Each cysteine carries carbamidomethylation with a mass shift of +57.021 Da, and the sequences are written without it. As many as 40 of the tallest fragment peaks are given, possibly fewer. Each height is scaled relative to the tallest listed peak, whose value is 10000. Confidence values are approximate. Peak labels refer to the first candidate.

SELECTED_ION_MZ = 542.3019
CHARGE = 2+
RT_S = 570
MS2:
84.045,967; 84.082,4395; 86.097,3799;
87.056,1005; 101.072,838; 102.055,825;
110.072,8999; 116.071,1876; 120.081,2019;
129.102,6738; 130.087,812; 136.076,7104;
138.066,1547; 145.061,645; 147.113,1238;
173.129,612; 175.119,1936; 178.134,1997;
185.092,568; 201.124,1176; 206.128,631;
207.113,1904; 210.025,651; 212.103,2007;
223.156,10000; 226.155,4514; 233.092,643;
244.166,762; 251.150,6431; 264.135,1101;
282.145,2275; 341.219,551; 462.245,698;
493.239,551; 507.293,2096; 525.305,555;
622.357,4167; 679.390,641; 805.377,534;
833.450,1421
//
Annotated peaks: 116.071 y(1) | 244.166 y(2) | 341.219 y(3) | 525.305 y(5) | 622.357 y(6) | 833.450 y(8) | 251.150 b(2) | 462.245 b(4) | 226.155 y(2)-H2O | 507.293 y(5)-H2O | 223.156 a(2) | 185.092 int. PS | 212.103 int. PN | 264.135 int. PPS-H2O | 282.145 int. PPS | 493.239 int. PNPPS | 84.082 Imm-K-NH3 | 86.097 Imm-L/I | 87.056 Imm-N | 110.072 Imm-H
Peptide: HLPNPPSPKP (near certain)
PTMs: none; Precursor mass error: +1.8 ppm; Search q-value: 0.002; Measured neutral mass: 1082.589 Da; Specificity: one end was not made by the enzyme; Order not fixed by the main ion series: H1-L2, P3-N4, P6-S7

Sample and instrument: This one is from Glycine max. The sample: strain: Williams 82; material: stem; genotype: GmIFS2-YFP transgenic; treatment: Sclerotinia sclerotiorum infection; extract: anti-GFP co-immunoprecipitation. Digestion: trypsin. Instrument: Q Exactive.